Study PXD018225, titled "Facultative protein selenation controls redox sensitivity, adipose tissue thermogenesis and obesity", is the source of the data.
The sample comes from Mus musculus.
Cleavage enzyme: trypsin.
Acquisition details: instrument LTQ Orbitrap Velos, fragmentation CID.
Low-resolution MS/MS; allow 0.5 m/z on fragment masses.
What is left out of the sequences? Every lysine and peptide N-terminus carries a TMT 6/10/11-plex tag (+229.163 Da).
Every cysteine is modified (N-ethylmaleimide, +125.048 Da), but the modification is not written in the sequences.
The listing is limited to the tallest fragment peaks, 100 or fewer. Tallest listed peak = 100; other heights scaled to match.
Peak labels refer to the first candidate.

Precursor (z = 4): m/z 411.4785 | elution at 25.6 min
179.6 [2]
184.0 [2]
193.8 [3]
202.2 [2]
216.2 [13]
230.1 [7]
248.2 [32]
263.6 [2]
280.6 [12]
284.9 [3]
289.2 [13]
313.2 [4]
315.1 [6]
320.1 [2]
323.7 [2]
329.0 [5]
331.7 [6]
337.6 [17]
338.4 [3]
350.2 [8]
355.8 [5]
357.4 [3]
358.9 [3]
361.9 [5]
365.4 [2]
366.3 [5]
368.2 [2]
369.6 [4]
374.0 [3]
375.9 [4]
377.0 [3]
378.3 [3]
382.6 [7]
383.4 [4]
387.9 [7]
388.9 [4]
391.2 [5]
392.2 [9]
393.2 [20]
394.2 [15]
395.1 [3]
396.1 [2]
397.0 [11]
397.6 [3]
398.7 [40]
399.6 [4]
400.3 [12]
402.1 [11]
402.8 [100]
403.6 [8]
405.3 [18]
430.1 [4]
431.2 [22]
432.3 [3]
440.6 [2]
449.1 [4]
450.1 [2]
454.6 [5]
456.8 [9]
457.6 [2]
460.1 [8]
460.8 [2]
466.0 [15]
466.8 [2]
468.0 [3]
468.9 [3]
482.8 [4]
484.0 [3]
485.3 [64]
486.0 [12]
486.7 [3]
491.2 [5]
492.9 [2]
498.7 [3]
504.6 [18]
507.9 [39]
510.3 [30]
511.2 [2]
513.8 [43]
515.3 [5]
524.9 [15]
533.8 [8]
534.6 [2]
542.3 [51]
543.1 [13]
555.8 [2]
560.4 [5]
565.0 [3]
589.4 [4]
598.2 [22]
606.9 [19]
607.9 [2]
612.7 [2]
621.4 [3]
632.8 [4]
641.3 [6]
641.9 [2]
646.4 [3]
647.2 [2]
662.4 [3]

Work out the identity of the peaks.
289.2 y2; 402.1 y3; 515.3 y4; 662.4 y5; 400.3 y6++; 456.8 y7++; 485.3 y8++; 542.3 y9++; 606.9 y10++; 431.2 b2; 432.3 b2 13C

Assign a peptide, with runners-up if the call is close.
{"NSENGIHFLLNR": 0.99}